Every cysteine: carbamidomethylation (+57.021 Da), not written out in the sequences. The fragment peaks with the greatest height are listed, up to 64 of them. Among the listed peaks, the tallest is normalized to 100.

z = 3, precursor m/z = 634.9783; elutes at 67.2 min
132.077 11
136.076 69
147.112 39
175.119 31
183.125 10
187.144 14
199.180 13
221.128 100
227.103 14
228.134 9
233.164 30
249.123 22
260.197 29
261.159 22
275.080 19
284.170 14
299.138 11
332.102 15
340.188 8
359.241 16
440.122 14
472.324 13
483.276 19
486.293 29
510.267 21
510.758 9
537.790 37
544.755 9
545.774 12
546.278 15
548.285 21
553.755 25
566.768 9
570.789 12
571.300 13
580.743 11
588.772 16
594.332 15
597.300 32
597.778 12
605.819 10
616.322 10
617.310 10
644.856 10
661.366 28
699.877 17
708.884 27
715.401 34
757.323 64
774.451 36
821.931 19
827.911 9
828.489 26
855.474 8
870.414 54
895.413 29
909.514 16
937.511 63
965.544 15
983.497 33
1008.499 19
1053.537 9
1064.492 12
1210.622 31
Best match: TFNCGIGGILLCSPEHK (prob. 99%)
PTMs: only the fixed ones | Theoretical neutral mass: 1901.9128 Da | Error: +0.1 ppm | Intensity explained: 32% | Bonds covered: 9 of 16 | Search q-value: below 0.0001 | Taxon: Nasonia vitripennis | Residues whose order the peaks leave open: T1-F2, N3-I6, G7-I9, P14-E15
Peak annotations: 147.112 is y1; 284.170 is y2; 510.267 is y4; 597.300 is y5; 757.323 is y6; 870.414 is y7; 983.497 is y8; 1210.622 is y11; 605.819 is y11++; 827.911 is y15++; 249.123 is b2; 221.128 is a2; 228.134 is internal GIG; 332.102 is internal NCG
Probable co-eluting peptide: RVYEILYHLTQPEIK, 3+, precursor 634.69. Ions: 260.197 is y2; 486.293 is y4; 548.285 is b4; 661.366 is b5; 715.401 is y6; 774.451 is b6; 937.511 is b7; 965.544 is y8

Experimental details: Species: Nasonia vitripennis. The proteins had been digested by trypsin. Acquisition instrument: Q Exactive HF.